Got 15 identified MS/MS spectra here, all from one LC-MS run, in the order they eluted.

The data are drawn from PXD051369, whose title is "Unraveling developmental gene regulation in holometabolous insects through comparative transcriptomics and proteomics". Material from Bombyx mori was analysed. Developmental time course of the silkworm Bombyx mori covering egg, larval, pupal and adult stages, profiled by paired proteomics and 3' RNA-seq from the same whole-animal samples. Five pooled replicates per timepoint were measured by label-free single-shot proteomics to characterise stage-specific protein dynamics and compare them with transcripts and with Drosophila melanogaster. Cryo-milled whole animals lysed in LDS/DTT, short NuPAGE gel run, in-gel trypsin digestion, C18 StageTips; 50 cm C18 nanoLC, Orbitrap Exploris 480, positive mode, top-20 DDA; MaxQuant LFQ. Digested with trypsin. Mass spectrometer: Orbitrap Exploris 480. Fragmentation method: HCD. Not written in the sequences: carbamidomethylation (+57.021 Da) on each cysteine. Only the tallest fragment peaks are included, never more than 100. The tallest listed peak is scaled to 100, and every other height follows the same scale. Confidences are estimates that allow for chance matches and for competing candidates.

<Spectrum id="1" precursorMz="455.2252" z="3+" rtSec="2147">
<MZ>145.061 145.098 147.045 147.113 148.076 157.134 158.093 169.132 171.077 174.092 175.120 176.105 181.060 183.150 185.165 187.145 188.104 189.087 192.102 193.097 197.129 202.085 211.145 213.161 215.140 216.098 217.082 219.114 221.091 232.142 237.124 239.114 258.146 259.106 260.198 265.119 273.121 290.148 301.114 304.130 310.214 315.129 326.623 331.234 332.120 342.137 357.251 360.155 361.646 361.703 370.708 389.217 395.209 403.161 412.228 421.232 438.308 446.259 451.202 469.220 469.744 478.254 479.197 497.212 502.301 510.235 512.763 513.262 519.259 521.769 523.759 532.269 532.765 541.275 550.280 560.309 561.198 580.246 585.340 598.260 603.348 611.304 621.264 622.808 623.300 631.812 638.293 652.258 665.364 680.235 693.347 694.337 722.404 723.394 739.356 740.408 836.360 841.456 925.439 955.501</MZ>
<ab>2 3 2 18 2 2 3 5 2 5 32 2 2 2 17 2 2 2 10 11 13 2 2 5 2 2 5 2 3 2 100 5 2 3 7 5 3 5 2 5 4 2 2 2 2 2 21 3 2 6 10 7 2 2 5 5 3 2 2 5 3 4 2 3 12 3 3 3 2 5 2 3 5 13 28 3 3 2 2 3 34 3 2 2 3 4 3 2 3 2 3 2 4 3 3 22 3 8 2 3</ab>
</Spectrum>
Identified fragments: 237.124 a2, 603.348 y5, 175.120 y1, 550.280 y10^2+, 740.408 y6, 185.165 internal LV-CO, 541.275 y10-H2O^2+, 197.129 internal TL-H2O, 502.301 y4, 193.097 internal YG-CO, 370.708 y6^2+, 841.456 y7, 389.217 y3, 361.703 y6-H2O^2+, 304.130 b3-H2O, 290.148 y2, 265.119 b2, 521.769 y9^2+, 412.228 y7-H2O^2+, 213.161 internal LV, 421.232 y7^2+, 239.114 internal TH, 478.254 y8^2+, 631.812 y11^2+, 722.404 y6-H2O, 273.121 y2-NH3, 221.091 internal YG, 158.093 y1-NH3, 955.501 y8, 259.106 internal GSN, 513.262 y9-NH3^2+, 623.300 y11-NH3^2+, 512.763 y9-H2O^2+, 469.744 y8-NH3^2+, 360.155 internal GSNT, 202.085 internal SN, 145.061 internal GS, 216.098 internal NT, 585.340 y5-H2O, 215.140 internal TL, 622.808 y11-H2O^2+, 188.104 internal NT-CO, 187.145 internal TL-CO
Match: TYGSNTHTLVDR
Probability correct: 0.99
Elemental formula: C57H90N18O21
Theoretical neutral mass: 1362.6528 Da
Precursor error: +0.7 ppm
Backbone bonds with an ion: 11 of 11

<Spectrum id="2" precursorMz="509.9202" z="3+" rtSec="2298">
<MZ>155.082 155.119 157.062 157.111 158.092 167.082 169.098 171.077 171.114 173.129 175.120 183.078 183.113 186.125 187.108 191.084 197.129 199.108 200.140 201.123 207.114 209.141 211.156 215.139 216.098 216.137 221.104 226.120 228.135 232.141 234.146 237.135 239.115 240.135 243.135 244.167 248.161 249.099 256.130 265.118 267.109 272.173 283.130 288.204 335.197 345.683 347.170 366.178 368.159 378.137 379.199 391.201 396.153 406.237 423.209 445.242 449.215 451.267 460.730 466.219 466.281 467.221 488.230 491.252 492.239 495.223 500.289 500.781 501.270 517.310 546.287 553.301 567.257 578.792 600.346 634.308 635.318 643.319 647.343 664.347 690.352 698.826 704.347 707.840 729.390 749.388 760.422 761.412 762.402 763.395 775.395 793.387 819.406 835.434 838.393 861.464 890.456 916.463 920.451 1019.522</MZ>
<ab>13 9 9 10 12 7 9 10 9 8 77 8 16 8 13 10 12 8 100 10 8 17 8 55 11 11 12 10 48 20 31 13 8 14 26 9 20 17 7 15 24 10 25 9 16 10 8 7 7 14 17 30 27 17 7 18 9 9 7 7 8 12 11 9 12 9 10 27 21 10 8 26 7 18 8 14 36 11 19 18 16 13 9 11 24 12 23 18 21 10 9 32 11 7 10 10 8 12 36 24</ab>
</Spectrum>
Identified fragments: 215.139 a2, 920.451 y8, 234.146 y2, 396.153 internal EEH, 243.135 b2, 553.301 y5, 1019.522 y9, 578.792 y10^2+, 406.237 y4, 690.352 y6, 335.197 y3, 634.308 y11-H2O^2+, 698.826 y12-H2O^2+, 819.406 y7, 216.137 y2-H2O, 488.230 b8^2+, 707.840 y12^2+, 643.319 y11^2+, 838.393 b7, 345.683 y6^2+, 495.223 internal EEHV, 368.159 internal TEH, 460.730 y8^2+, 366.178 internal EHV
Match: IEEHVTEHFATSK
Probability correct: 0.99
Elemental formula: C67H102N18O23
Theoretical neutral mass: 1526.7365 Da
Precursor error: +1.5 ppm
Backbone bonds with an ion: 11 of 12

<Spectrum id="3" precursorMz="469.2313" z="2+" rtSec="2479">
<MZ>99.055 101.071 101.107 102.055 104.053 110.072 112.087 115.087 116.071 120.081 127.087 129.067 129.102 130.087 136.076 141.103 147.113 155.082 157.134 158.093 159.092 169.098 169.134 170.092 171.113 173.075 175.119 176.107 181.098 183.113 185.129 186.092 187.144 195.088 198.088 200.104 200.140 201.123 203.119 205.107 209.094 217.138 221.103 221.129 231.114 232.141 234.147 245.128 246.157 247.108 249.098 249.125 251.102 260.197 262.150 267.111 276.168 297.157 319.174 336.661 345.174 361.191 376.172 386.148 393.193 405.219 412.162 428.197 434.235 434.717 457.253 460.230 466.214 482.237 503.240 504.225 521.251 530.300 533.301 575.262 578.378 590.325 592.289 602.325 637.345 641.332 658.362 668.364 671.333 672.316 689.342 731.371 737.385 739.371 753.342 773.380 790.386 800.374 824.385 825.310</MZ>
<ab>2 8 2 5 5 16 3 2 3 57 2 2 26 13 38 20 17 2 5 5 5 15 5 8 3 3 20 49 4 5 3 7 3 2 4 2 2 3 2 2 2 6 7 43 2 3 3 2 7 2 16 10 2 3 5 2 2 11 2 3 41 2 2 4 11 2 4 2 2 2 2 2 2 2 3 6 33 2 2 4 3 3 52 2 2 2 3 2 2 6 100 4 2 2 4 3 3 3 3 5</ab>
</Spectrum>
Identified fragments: 689.342 y6, 120.081 imm F, 592.289 y5, 221.129 a2, 345.174 y6^2+, 521.251 y4, 141.103 internal PA-CO, 175.119 y1, 169.098 internal PA, 297.157 internal PAQ, 393.193 y3, 249.125 b2, 101.071 imm Q, 672.316 y6-NH3, 504.225 y4-NH3, 104.053 imm M, 262.150 y2, 158.093 y1-NH3, 575.262 y5-NH3, 112.087 imm R-NH3, 503.240 y4-H2O, 790.386 y7, 336.661 y6-NH3^2+, 671.333 y6-H2O, 428.197 internal PAQM, 231.114 b2-H2O, 245.128 y2-NH3, 200.104 internal AQ, 460.230 precursor-H2O^2+
Match: FTPAQMSR
Probability correct: 0.99
Elemental formula: C40H64N12O12S
Theoretical neutral mass: 936.4487 Da
Precursor error: -0.7 ppm
Backbone bonds with an ion: 7 of 7

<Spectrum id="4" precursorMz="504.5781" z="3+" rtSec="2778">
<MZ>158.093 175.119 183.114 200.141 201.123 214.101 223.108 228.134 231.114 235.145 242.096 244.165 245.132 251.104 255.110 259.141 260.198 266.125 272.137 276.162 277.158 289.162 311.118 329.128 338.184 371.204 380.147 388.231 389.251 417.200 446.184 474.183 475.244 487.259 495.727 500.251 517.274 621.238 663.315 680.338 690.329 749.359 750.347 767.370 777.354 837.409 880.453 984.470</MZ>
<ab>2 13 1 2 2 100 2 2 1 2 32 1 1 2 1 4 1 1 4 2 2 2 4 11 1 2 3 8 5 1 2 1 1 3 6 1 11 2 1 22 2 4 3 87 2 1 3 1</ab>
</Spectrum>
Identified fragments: 175.119 y1, 158.093 y1-NH3, 235.145 a2, 690.329 y5, 338.184 y2, 984.470 y7, 475.244 y3, 245.132 b2-H2O, 417.200 y9^3+, 837.409 y6
Match: YVHQFFSQHYR
Probability correct: 0.90
Elemental formula: C72H94N20O17
Theoretical neutral mass: 1510.7106 Da
Precursor error: +1.2 ppm
Backbone bonds with an ion: 7 of 10

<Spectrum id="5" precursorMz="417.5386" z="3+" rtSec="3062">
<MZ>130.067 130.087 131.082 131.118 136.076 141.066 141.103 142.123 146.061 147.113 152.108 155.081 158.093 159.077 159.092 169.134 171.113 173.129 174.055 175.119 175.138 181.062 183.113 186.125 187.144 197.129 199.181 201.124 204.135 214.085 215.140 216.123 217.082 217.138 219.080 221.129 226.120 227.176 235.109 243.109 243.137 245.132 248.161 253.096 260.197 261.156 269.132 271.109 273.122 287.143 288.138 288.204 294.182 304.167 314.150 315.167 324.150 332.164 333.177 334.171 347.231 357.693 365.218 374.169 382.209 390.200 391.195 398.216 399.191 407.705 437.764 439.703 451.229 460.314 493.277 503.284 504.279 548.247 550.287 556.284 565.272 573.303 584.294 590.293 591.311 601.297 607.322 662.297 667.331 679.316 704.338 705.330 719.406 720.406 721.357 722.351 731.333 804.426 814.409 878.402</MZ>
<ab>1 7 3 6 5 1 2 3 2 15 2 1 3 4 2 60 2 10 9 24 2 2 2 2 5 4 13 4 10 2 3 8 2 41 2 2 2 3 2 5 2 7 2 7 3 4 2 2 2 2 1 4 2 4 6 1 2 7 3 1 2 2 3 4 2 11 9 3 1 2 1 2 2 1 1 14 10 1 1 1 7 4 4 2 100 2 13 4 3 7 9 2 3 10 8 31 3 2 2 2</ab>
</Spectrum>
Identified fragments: 147.113 y1, 130.087 y1-NH3, 187.144 a2, 261.156 y2, 584.294 y4, 197.129 b2-H2O, 667.331 y5-CH4SO, 398.216 y3, 731.333 y5, 131.082 y2^2+, 215.140 b2, 407.705 y6-CH4SO^2+, 439.703 y6^2+, 159.092 imm W, 878.402 y6
Match: LTGTFM(ox)WHNK
Probability correct: 0.90
Elemental formula: C57H83N15O15S
Theoretical neutral mass: 1249.5914 Da
Precursor error: +2.1 ppm
Backbone bonds with an ion: 7 of 9

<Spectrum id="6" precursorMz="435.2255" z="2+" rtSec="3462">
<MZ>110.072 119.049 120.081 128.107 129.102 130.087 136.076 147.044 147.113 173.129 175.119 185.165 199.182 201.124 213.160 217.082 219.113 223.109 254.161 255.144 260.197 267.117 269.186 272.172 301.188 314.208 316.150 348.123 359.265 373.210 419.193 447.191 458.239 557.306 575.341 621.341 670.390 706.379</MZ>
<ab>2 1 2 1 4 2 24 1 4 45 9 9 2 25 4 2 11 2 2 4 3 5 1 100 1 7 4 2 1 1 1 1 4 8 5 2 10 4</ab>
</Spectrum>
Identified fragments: 136.076 imm Y, 267.117 a2, 575.341 y5, 147.113 y1, 706.379 y6, 129.102 y1-H2O, 260.197 y2, 130.087 y1-NH3, 359.265 y3
Match: YMTDVLK
Probability correct: 0.99
Elemental formula: C39H64N8O12S
Theoretical neutral mass: 868.4364 Da
Precursor error: +0.0 ppm
Backbone bonds with an ion: 5 of 6

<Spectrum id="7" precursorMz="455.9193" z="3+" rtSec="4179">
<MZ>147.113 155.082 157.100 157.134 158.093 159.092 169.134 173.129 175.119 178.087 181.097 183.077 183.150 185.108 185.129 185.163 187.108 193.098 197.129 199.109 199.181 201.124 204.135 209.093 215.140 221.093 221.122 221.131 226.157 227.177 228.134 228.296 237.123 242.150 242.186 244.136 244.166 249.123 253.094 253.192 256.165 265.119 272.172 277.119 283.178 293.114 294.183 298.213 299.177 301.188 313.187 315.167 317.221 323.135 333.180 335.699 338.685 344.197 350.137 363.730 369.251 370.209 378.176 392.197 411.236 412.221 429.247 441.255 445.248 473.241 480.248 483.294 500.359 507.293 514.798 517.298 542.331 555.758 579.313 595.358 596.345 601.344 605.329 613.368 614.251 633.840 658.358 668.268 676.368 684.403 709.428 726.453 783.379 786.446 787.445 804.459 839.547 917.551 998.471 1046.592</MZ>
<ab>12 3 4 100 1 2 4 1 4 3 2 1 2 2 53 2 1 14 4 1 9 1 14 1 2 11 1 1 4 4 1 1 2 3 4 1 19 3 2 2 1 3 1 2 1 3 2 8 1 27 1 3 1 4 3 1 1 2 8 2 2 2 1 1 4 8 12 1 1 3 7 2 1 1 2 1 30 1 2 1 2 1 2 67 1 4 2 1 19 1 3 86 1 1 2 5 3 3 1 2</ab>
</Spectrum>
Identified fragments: 676.368 y6, 204.135 y2, 147.113 y1, 480.248 y4, 804.459 y7, 157.100 b2, 633.840 y11^2+, 917.551 y8, 333.180 y3, 315.167 y3-H2O, 579.313 y5, 514.798 y9-H2O^2+, 605.329 y10^2+, 787.445 b7, 1046.592 y9, 658.358 y6-H2O, 338.685 y6^2+, 517.298 b9^2+, 187.108 y2-NH3, 786.446 y7-H2O
Match: VGYELKPVFEGK
Probability correct: 0.90
Elemental formula: C65H100N14O18
Theoretical neutral mass: 1364.7340 Da
Precursor error: +1.5 ppm
Backbone bonds with an ion: 11 of 11
Apparently also in the isolation window: ALLALQGPK, 2+, precursor 455.79. Ions: 185.129 b2, 244.166 y2, 298.213 b3, 301.188 y3, 369.251 b4, 429.247 y4, 542.331 y5, 613.368 y6, 726.453 y7

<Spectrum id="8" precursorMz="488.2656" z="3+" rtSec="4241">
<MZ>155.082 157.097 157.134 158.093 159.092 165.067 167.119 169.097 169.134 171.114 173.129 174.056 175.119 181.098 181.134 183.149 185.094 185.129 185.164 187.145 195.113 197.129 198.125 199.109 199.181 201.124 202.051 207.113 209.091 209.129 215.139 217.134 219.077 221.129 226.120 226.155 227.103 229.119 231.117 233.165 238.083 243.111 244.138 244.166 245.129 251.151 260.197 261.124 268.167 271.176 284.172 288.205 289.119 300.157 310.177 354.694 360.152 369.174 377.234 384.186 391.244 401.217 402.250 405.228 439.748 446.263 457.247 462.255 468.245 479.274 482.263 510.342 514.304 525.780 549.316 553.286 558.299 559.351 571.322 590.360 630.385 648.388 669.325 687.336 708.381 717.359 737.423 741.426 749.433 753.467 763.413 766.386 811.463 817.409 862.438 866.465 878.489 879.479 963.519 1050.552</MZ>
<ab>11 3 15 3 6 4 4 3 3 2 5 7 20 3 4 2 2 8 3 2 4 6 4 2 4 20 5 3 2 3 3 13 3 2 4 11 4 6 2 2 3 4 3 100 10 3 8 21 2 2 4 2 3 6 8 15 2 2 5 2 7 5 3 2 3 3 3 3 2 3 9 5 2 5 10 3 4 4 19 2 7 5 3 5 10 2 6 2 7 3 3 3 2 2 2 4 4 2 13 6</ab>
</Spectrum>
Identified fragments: 157.134 a2, 963.519 y8, 482.263 y8^2+, 185.129 b2, 260.197 y2, 1050.552 y9, 737.423 y6, 300.157 b3, 525.780 y9^2+, 866.465 y7, 167.119 b2-H2O, 462.255 y4
Match: LADISPEFKDSLK
Probability correct: 0.90
Elemental formula: C66H107N15O22
Theoretical neutral mass: 1461.7715 Da
Precursor error: +2.4 ppm
Backbone bonds with an ion: 8 of 12

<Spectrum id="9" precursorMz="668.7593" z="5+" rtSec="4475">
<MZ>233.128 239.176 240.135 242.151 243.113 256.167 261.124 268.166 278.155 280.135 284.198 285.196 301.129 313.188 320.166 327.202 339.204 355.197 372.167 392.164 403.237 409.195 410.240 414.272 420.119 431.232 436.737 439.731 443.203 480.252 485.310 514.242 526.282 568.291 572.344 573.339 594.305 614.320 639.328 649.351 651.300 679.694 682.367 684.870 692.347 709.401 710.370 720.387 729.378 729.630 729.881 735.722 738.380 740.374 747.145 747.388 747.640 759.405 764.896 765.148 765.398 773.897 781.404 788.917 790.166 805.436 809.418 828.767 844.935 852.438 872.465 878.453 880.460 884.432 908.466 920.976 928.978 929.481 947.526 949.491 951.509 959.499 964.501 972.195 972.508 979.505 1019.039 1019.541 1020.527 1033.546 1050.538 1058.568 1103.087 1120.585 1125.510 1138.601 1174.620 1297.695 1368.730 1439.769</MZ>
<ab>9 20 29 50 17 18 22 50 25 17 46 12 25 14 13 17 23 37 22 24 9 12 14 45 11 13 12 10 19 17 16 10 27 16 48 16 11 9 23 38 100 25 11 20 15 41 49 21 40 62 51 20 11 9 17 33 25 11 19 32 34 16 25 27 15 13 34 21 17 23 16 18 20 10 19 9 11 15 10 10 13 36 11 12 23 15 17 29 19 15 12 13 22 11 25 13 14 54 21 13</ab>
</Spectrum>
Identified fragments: 1297.695 y13, 268.166 internal APV, 242.151 internal AVA, 572.344 y6, 284.198 b3, 414.272 y4, 709.401 y7, 649.351 y13^2+, 355.197 internal SAPV, 959.499 y9, 240.135 internal AAP, 1019.541 y31^3+, 526.282 y16^3+, 788.917 y16^2+, 679.694 y20^3+, 639.328 internal PVAYHA, 339.204 internal VAAP, 372.167 internal AYH, 1103.087 y22^2+, 1368.730 y14, 828.767 y25^3+, 720.387 y15^2+, 735.722 y22^3+, 684.870 y14^2+, 443.203 internal AYHA, 1019.039 y20^2+, 480.252 y9^2+, 872.465 y8, 568.291 internal PVAYH, 485.310 y5, 313.188 internal AVAA, 1058.568 y10, 1439.769 y15, 1138.601 y23^2+, 431.232 internal PVAY, 436.737 y8^2+, 759.405 y23^3+, 920.976 y18^2+, 614.320 y18^3+
Match: LAVAAPVAYHAAPAPVTYHAAPAAVSYHSAPVAK
Probability correct: 0.99
Elemental formula: C156H235N41O41
Theoretical neutral mass: 3338.7564 Da
Precursor error: +1.1 ppm
Backbone bonds with an ion: 17 of 33

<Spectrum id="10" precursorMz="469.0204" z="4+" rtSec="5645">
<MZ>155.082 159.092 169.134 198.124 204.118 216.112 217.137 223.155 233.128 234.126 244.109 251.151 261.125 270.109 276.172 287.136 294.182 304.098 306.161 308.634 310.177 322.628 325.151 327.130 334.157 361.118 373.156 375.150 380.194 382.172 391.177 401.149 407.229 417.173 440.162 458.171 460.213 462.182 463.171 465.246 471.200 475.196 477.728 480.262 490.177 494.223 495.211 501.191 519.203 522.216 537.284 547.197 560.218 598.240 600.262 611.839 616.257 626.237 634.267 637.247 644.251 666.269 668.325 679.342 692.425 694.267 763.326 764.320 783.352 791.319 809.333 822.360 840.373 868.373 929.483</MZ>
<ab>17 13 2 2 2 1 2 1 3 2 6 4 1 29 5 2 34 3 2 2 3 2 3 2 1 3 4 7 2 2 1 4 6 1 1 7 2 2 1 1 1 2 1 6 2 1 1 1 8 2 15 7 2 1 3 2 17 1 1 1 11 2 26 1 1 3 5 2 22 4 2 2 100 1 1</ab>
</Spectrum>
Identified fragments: 407.229 y3, 251.151 b2, 310.177 y2, 611.839 b11-H2O^2+, 380.194 b3, 204.118 y3^2+, 465.246 b8^2+, 929.483 b8, 223.155 a2, 679.342 b6
Match: LHELGELHPLTLLPYK
Probability correct: 0.90
Elemental formula: C89H141N21O23
Theoretical neutral mass: 1872.0509 Da
Precursor error: +0.8 ppm
Backbone bonds with an ion: 6 of 15

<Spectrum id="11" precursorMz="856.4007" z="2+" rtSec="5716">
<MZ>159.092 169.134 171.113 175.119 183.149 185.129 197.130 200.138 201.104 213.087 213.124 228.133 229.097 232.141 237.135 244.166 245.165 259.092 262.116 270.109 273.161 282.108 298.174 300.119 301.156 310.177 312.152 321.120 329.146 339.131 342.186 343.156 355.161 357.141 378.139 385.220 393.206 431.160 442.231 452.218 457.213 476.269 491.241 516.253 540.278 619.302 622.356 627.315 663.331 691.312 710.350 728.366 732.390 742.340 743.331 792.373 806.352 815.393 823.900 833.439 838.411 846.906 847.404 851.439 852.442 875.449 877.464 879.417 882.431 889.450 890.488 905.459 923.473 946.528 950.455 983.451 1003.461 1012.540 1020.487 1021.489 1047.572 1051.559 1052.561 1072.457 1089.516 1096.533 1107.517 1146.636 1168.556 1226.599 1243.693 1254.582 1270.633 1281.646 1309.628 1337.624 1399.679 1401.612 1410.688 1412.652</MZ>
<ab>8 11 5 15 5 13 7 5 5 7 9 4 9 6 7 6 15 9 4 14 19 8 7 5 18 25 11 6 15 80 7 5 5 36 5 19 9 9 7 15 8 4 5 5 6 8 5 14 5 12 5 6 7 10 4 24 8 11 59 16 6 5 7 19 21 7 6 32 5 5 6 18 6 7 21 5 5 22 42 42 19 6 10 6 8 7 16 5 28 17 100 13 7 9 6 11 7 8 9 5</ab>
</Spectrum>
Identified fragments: 1021.489 y9, 879.417 y7, 1168.556 y10, 950.455 y8, 175.119 y1, 691.312 b6, 431.160 b4, 1281.646 y11, 282.108 b3-H2O, 847.404 precursor-H2O^2+, 300.119 b3
Match: DSPMLFAAPQCVGYR
Probability correct: 0.90
Elemental formula: C75H114N20O22S2
Theoretical neutral mass: 1710.7858 Da
Precursor error: +0.6 ppm
Backbone bonds with an ion: 7 of 14
Apparently also in the isolation window: RLDMFELDSFM(ox)YK, 2+, precursor 855.90. Ions: 310.177 y2, 385.220 b3, 457.213 y3, 663.331 b5, 792.373 b6, 905.459 b7, 1020.487 b8, 1107.517 b9, 1254.582 b10, 1401.612 b11

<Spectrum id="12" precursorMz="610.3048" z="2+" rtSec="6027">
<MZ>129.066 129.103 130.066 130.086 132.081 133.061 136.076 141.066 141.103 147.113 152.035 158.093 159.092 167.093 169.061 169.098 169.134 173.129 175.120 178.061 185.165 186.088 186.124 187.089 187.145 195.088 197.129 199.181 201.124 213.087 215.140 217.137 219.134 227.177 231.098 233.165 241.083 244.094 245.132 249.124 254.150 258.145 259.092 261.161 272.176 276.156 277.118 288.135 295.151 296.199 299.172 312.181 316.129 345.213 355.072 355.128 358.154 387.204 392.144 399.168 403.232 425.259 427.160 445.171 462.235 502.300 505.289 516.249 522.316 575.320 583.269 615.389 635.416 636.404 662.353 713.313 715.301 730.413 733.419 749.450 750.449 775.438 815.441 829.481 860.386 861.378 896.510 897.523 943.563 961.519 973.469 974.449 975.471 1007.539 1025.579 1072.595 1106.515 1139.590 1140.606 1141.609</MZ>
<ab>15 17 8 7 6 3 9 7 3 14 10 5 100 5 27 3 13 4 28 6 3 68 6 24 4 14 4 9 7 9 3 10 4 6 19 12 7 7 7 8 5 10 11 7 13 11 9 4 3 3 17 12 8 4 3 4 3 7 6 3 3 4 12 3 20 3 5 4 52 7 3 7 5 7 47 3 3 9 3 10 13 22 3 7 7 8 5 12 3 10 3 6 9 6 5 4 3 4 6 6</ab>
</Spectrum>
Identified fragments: 159.092 imm W, 662.353 y5, 775.438 y6, 462.235 y3, 231.098 a2, 129.103 y1-H2O, 147.113 y1, 427.160 b3-H2O, 259.092 b2, 276.156 y2, 961.519 y7, 258.145 y2-H2O, 241.083 b2-H2O, 387.204 internal WIS, 130.086 y1-NH3, 575.320 y4, 516.249 internal EWIS, 445.171 b3
Match: EEWISLWEK
Probability correct: 0.99
Elemental formula: C58H82N12O17
Theoretical neutral mass: 1218.5921 Da
Precursor error: +2.4 ppm
Backbone bonds with an ion: 7 of 8

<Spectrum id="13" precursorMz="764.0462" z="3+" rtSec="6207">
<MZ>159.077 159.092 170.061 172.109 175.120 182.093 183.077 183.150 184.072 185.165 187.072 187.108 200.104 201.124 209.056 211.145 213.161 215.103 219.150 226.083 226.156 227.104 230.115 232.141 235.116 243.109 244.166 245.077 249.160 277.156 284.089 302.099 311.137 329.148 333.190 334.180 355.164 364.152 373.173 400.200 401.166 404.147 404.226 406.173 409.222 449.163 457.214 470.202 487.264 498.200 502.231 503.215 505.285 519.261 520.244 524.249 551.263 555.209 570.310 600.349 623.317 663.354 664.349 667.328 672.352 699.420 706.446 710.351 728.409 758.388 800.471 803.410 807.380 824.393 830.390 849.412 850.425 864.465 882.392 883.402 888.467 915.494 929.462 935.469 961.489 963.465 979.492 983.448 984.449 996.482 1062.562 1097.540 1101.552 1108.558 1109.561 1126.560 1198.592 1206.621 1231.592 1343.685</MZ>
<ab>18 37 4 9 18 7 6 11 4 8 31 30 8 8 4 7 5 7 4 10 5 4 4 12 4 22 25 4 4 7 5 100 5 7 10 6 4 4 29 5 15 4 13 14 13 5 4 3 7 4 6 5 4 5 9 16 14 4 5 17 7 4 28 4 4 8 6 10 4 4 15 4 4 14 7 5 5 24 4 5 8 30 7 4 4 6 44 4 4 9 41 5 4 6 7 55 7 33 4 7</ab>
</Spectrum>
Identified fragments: 159.092 imm W, 1206.621 y11, 244.166 y2, 172.109 a2, 996.482 y9, 200.104 b2, 888.467 y16^2+, 929.462 b8-H2O, 329.148 b3, 830.390 b7-H2O, 1109.561 y10, 182.093 b2-H2O, 1343.685 y12, 183.077 b2-NH3, 334.180 internal GIY, 400.200 internal YVH, 849.412 y8, 311.137 b3-H2O, 226.156 y2-H2O, 672.352 y12^2+, 803.410 y14^2+, 498.200 b4-NH3, 505.285 y5, 667.328 b6-H2O
Match: QAEWGIYVHPIFSQEGGFPK
Probability correct: 0.99
Elemental formula: C109H152N26O29
Theoretical neutral mass: 2289.1219 Da
Precursor error: -2.2 ppm
Backbone bonds with an ion: 11 of 19
Apparently also in the isolation window: GEDVFDTVLM(ox)ATGR, 2+, precursor 763.86. Ions: 175.120 y1, 187.072 b2, 232.141 y2, 302.099 b3, 333.190 y3, 401.166 b4, 404.226 y4, 551.263 y5, 664.349 y6, 864.465 y8, 979.492 y9, 1126.560 y10

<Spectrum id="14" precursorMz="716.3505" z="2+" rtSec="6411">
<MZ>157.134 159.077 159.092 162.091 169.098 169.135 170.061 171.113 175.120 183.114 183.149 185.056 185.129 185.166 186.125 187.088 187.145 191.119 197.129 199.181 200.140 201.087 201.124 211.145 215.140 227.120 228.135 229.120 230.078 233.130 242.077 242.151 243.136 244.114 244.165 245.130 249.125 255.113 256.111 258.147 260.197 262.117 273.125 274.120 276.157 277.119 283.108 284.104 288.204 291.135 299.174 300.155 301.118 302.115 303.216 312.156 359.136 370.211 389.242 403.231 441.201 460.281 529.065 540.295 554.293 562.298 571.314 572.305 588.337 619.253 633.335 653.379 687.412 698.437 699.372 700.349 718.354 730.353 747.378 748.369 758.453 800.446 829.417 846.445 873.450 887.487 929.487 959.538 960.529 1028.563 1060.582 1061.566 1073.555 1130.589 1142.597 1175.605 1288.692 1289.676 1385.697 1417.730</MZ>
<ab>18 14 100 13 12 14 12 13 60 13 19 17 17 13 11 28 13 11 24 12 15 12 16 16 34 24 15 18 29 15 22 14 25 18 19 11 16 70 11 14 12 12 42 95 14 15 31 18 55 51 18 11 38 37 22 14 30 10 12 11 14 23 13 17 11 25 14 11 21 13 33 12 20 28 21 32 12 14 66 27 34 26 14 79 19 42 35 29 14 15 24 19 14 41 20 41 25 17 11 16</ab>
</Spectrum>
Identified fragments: 159.092 imm W, 274.120 a2, 887.487 y8, 1130.589 y10, 302.115 b2, 359.136 b3, 460.281 y4, 588.337 y5, 687.412 y6, 284.104 b2-H2O, 299.174 internal AVQ, 1073.555 y9, 571.314 y5-NH3, 276.157 y2, 258.147 y2-H2O, 389.242 y3, 300.155 internal EAV, 370.211 internal AVQA
Match: DWGWEAVQALEK
Probability correct: 0.99
Elemental formula: C66H94N16O20
Theoretical neutral mass: 1430.6830 Da
Precursor error: +2.4 ppm
Backbone bonds with an ion: 8 of 11

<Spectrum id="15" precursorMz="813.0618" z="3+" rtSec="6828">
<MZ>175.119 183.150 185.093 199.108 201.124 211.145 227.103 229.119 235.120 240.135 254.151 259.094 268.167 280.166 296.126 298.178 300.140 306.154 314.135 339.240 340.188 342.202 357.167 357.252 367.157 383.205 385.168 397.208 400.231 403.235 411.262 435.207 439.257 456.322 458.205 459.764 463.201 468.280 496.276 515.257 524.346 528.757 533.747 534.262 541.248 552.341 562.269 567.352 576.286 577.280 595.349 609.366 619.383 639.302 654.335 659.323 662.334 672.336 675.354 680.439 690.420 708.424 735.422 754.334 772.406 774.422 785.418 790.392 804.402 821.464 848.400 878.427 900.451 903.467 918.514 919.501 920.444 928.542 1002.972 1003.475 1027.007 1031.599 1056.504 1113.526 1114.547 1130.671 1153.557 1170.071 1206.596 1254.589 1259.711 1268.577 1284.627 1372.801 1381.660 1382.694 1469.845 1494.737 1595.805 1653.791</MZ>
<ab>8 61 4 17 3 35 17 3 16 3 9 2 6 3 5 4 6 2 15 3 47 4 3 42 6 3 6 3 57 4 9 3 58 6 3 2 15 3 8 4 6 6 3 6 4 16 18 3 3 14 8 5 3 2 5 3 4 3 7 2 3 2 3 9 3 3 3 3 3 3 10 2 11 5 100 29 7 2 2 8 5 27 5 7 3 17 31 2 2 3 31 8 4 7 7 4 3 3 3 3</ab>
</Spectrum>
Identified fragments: 439.257 internal ILDP, 400.231 y3, 1153.557 y9, 227.103 b2, 199.108 a2, 314.135 b3, 577.280 y9^2+, 848.400 y6, 754.334 internal PHAWFD, 175.119 y1, 1268.577 y10, 1381.660 b13, 528.757 y8^2+, 367.157 b4-H2O, 385.168 b4, 296.126 b3-H2O, 1056.504 b10, 1027.007 y17^2+, 1284.627 b12, 342.202 internal ILD, 662.334 y5, 298.178 internal PSL, 515.257 y4, 672.336 internal PSLCTI, 383.205 y3-NH3, 280.166 internal PSL-H2O, 1494.737 y12, 458.205 internal PSLC, 1595.805 y13, 306.154 internal PHA, 878.427 y14^2+, 639.302 internal PHAWF
Match: PESAPSLCTILDPHAWFDPQR
Probability correct: 0.99
Elemental formula: C109H161N29O33S
Theoretical neutral mass: 2436.1532 Da
Precursor error: +4.2 ppm
Backbone bonds with an ion: 15 of 20
Apparently also in the isolation window: GVPIEVIPMAYVPIK, 2+, precursor 813.47. Ions: 254.151 b3, 357.252 y3, 456.322 y4, 496.276 b5, 595.349 b6, 619.383 y5, 690.420 y6, 821.464 y7, 918.514 y8, 1031.599 y9, 1130.671 y10, 1259.711 y11, 1372.801 y12, 1469.845 y13